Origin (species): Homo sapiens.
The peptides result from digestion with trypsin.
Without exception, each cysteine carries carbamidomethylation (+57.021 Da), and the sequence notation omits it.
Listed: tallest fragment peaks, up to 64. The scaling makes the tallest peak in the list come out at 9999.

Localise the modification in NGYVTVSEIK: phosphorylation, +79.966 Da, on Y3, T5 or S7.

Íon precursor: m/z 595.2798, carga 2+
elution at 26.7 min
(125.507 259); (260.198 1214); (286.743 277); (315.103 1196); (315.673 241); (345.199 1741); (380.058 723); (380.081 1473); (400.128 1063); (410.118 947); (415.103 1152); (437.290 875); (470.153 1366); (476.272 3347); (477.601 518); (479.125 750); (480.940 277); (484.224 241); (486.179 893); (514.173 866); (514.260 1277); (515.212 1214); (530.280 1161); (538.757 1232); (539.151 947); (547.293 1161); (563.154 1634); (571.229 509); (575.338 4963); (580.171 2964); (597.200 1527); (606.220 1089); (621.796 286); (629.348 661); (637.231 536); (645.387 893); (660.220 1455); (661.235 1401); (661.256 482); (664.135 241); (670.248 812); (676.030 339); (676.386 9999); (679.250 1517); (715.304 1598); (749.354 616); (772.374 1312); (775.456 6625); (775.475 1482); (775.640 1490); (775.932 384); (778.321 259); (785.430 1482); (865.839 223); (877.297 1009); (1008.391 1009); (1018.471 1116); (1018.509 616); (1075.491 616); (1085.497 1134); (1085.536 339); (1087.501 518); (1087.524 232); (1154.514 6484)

On the basis of b3 at 415.103, y6 at 676.386 and y7 at 775.456, the site that fits is Y3, not T5. Y3, not S7, is consistent with y5 at 575.338, y6 at 676.386 and y7 at 775.456. The modification is placed on Y3, which gives NGY(ph)VTVSEIK.

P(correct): 99%
Matched peaks: 260.20 y2, 476.27 y4, 575.34 y5, 676.39 y6, 775.46 y7, 1018.47 y8, 1075.49 y9, 415.10 b3, 514.17 b4, 597.20 b5-18, 400.13 GY(ph)V internal